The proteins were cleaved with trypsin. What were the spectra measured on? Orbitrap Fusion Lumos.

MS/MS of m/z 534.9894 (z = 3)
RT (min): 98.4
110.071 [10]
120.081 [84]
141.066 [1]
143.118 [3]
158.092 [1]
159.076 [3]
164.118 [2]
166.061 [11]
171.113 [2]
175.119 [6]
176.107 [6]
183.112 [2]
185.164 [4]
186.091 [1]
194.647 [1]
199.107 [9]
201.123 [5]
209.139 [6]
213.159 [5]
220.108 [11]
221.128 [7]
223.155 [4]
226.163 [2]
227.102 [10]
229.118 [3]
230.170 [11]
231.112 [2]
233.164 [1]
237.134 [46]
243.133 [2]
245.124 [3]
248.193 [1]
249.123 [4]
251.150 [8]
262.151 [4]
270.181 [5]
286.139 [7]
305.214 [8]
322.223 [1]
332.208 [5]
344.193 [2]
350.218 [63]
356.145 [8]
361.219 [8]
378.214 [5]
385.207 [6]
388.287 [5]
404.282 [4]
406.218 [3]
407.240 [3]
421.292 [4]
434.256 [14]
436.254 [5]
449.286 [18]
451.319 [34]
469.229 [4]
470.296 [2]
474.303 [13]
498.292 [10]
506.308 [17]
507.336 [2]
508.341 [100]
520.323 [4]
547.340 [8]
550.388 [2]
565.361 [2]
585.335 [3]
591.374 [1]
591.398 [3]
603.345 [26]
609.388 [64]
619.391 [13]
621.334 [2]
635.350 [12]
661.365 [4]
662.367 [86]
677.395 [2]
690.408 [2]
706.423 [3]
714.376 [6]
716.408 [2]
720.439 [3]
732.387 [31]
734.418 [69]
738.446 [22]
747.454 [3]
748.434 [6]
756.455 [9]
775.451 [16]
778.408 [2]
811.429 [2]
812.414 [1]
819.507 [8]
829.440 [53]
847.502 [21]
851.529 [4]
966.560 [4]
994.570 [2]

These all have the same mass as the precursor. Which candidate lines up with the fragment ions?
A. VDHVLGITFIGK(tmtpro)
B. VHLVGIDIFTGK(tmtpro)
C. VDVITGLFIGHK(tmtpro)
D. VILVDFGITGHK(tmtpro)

(B)
Tally of matched b and y ions: 6 for A, 13 for B, 3 for C and 3 for D.

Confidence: 99%
Ions assigned: 508.341 (y2) | 120.081 (F immonium) | 734.418 (b7) | 609.388 (y3) | 350.218 (b3) | 237.134 (b2) | 451.319 (y1) | 738.446 (y4-H2O) | 847.502 (b8) | 449.286 (b4) | 506.308 (b5) | 619.391 (b6) | 110.071 (H immonium) | 756.455 (y4) | 251.150 (internal HL) | 305.214 (cleaved tag) | 819.507 (a8) | 286.139 (internal GID) | 221.128 (internal FT-CO) | 209.139 (a2) | 385.207 (internal VGID) | 332.208 (b3-H2O) | 201.123 (internal ID-CO) | 270.181 (internal LVG) | 213.159 (internal LV) | 185.164 (internal LV-CO) | 966.560 (y6-H2O) | 223.155 (internal HL-CO) | 249.123 (internal FT) | 851.529 (y5-H2O) | 421.292 (a4) | 706.423 (a7) | 229.118 (internal ID) | 407.240 (internal HLVG) | 159.076 (internal TG) | 143.118 (internal GI-CO) | 591.398 (a6) | 226.163 (y1++) | 716.408 (b7-H2O) | 171.113 (internal GI) | 231.112 (internal FT-H2O) | 994.570 (b9) | 591.374 (y3-H2O) | 322.223 (a3) | 141.066 (internal TG-H2O)